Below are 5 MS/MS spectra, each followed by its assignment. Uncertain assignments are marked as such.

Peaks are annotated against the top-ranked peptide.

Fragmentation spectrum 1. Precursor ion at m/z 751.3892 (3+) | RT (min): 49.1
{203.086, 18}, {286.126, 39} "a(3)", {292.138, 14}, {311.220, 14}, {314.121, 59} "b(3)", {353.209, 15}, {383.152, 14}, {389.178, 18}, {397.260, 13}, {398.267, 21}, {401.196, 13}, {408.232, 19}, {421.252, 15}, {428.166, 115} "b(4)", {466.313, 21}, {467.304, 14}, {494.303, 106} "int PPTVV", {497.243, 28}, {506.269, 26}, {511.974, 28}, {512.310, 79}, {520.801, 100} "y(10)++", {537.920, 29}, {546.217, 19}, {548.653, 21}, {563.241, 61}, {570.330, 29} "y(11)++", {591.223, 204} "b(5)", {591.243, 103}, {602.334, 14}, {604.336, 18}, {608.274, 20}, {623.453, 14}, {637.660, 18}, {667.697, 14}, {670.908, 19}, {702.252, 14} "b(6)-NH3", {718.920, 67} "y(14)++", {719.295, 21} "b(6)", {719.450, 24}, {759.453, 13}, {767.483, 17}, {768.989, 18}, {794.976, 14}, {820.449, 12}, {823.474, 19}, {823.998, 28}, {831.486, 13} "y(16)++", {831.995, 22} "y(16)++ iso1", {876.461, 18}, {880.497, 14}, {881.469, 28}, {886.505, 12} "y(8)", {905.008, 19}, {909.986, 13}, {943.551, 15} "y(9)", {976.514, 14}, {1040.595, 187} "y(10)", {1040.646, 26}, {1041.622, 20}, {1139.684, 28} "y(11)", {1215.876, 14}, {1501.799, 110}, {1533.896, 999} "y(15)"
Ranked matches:
- C[Pyro-carbamidomethyl]GINYQPPTVVPGGDLAKVQR: 40%

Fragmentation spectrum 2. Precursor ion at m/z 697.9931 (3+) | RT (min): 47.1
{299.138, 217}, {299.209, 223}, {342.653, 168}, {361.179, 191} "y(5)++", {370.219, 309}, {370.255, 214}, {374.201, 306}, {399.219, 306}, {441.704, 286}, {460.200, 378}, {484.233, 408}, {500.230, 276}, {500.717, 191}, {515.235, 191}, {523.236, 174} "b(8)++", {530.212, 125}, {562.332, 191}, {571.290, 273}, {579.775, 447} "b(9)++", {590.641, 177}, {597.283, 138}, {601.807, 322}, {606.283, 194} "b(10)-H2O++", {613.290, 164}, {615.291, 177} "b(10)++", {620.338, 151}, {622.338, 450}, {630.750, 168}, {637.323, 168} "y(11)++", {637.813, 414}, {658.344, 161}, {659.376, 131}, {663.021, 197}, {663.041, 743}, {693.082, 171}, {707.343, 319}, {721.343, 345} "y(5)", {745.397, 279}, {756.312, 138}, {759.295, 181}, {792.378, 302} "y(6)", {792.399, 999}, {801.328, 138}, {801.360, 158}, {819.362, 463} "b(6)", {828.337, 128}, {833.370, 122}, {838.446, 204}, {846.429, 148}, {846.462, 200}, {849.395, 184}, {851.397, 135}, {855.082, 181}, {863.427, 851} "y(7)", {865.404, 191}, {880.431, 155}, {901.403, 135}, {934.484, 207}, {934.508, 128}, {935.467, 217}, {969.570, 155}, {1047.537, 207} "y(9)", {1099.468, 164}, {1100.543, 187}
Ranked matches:
- [Carbamidomethyl]-EAC[Carbamidomethyl]KWSPELAAAC[Carbamidomethyl]EVWK: 25%
- EAC[Carbamidomethyl]K[Carbamidomethyl]WSPELAAAC[Carbamidomethyl]EVWK: 10%

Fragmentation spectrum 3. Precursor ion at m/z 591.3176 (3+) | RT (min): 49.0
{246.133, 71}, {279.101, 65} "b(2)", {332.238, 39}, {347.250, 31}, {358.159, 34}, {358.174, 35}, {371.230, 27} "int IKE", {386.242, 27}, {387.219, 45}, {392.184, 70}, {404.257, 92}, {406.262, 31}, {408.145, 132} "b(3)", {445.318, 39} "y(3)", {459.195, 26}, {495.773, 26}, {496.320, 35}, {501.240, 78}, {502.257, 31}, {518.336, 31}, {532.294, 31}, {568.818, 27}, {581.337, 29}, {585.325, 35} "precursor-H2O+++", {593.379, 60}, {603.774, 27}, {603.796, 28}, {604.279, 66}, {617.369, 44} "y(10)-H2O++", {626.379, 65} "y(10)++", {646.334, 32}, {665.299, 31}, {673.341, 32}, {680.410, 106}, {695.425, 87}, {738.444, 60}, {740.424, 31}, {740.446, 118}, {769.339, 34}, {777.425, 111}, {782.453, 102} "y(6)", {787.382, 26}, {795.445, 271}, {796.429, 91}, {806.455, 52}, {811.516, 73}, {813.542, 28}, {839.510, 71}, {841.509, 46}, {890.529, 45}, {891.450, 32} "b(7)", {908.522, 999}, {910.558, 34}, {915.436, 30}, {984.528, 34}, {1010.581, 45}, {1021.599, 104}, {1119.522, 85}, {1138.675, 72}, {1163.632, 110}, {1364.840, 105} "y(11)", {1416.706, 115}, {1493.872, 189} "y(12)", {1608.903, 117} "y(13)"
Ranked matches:
- YDEIIKEVSSYLK[Carbamidomethyl]K: 70%
- YDEIIKEVSSYLKK[Carbamidomethyl]: 5%

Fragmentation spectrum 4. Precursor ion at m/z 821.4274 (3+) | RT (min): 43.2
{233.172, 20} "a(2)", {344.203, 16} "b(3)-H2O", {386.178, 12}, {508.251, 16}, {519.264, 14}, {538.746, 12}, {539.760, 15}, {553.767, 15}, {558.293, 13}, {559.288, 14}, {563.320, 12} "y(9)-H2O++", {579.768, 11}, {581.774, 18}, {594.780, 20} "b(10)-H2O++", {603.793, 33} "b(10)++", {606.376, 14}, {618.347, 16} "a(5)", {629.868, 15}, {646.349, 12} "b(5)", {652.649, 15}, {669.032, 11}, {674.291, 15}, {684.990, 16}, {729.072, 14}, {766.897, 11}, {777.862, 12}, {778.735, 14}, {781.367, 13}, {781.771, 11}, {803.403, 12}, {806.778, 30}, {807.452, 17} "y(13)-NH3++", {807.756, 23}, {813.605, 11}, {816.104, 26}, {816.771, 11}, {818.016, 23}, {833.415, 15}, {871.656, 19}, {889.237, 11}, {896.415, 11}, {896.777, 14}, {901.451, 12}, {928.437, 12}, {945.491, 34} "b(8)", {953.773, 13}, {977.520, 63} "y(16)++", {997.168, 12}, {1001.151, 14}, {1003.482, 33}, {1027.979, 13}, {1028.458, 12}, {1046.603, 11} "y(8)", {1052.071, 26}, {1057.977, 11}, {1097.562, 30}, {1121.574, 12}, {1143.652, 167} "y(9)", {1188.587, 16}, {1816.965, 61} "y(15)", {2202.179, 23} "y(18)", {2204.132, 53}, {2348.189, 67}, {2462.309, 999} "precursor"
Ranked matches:
- LFTFHADIC[Carbamidomethyl]TLPDTEK[Carbamidomethyl]QIKK: 15%
- LFTFHADIC[Carbamidomethyl]TLPDTEKQIK[Carbamidomethyl]K: 15%
- LFTFHADIC[Carbamidomethyl]TLPDTE[Carbamidomethyl]KQIKK: 5%

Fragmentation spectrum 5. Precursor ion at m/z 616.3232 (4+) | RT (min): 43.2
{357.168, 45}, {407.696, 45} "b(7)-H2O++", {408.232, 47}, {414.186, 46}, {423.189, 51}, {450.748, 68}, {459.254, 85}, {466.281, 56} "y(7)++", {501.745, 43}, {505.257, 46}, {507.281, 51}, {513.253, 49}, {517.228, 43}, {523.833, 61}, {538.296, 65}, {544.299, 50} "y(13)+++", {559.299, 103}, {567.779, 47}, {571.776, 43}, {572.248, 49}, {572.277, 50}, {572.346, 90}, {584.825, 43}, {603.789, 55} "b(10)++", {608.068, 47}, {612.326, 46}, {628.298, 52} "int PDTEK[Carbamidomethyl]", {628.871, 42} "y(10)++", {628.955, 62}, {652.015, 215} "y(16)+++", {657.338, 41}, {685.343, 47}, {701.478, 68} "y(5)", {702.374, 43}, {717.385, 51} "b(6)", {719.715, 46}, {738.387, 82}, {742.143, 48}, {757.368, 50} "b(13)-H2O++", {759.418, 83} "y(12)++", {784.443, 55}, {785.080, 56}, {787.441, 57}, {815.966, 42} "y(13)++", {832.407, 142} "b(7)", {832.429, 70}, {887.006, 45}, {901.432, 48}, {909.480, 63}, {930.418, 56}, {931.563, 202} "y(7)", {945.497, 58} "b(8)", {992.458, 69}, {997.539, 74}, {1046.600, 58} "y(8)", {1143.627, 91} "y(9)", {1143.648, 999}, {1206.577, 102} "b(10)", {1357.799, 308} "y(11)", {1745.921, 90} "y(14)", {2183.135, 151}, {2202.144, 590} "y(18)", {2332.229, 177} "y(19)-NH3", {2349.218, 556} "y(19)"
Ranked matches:
- LFTFHADIC[Carbamidomethyl]TLPDTEK[Carbamidomethyl]QIKK: 40%
- LFTFHADIC[Carbamidomethyl]TLPDTEKQIK[Carbamidomethyl]K: 30%

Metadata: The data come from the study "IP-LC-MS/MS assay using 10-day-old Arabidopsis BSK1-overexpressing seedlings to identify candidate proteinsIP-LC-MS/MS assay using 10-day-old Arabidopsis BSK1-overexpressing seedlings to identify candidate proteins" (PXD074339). The origin of the sample is Arabidopsis thaliana. The study seeks proteins that interact with the kinase BSK1 in Arabidopsis. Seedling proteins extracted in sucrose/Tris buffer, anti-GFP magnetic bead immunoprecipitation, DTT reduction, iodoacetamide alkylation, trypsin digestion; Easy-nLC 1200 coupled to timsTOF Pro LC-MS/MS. Sample conditions: material: seedlings; time: 10 days; extract: anti-GFP immunoprecipitation. For digestion, trypsin was used. Setup: timsTOF Pro, CID.